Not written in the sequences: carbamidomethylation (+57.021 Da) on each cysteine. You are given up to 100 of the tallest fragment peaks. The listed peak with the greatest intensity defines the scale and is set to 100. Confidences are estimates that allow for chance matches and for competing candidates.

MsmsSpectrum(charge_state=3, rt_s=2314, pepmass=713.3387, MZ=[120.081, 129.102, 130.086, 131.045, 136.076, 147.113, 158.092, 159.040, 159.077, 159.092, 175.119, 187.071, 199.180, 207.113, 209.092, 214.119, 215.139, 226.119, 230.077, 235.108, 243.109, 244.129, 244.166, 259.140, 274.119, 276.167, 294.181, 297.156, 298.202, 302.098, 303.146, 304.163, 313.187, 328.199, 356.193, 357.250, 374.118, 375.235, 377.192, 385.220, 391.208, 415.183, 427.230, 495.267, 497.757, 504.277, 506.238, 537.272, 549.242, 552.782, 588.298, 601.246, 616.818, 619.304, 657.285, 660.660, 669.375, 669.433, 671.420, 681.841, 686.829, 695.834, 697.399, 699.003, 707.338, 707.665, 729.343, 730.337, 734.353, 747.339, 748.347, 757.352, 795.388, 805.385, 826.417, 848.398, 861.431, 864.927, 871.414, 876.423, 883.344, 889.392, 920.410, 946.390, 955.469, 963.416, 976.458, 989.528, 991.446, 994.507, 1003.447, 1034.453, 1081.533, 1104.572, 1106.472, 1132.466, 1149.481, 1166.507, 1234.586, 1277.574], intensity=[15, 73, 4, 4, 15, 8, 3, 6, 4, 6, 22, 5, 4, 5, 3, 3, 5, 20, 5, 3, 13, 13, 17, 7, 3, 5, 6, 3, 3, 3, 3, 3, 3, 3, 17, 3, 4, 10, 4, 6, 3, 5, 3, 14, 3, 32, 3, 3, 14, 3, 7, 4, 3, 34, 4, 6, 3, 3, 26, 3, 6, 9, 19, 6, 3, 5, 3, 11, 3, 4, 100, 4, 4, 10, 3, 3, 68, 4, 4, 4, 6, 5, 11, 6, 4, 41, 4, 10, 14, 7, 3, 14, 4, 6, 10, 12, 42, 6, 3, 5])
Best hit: (+43.01)-DAYRPTTDADKIEDEVTR
Match probability: 99%
Modifications: carbamylation on the N-terminus; Molecular formula: C88H140N26O36; Monoisotopic mass: 2136.9924 Da; Precursor mass error: +0.9 ppm; Cleavages seen: 14 of 17; Source protein: Microtubule-actin cross-linking factor 1, isoforms 6/7 (MACF1, O94854); Location: 3238-3255; Observed mass: 2136.994 Da; Order taken from the database: Y3-R4, P5-T6, T7-D8
Annotated peaks: y1 at 175.12, y2 at 276.17, y3 at 375.24, y4 at 504.28, y5 at 619.30, y6 at 748.35, y7 at 861.43, y8 at 989.53, y8++ at 495.27, y9++ at 552.78, y10++ at 588.30, y14++ at 795.39, y17+++ at 660.66, b1 at 159.04, b2 at 230.08, b4 at 549.24, b6 at 747.34, b8 at 963.42, b9 at 1034.45, b10 at 1149.48, b11 at 1277.57, b12++ at 695.83, y1-NH3 at 158.09, y2-NH3 at 259.14, y4-NH3++ at 244.13, y6-H2O at 730.34, y15-NH3++ at 864.93, b8-NH3 at 946.39, b12-H2O++ at 686.83, a1 at 131.05, precursor-H2O+++ at 707.34, precursor-NH3+++ at 707.67, int DA-CO at 159.08, int DA at 187.07, int AY-CO at 207.11, int AY at 235.11, int DAD at 302.10, int EDE at 374.12, int AYR at 391.21, int PTTD at 415.18, int PTTDAD at 601.25, immonium Y at 136.08

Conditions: Species sampled: Homo sapiens. Sample details: clinical group: histologically normal; time: adult; material: monocytes; extract: basic reversed-phase peptide fractionation; method: basic reversed-phase fractionation, LTQ Orbitrap Elite; fraction: 09. The proteins underwent trypsin digestion. The spectra were recorded with HCD fragmentation.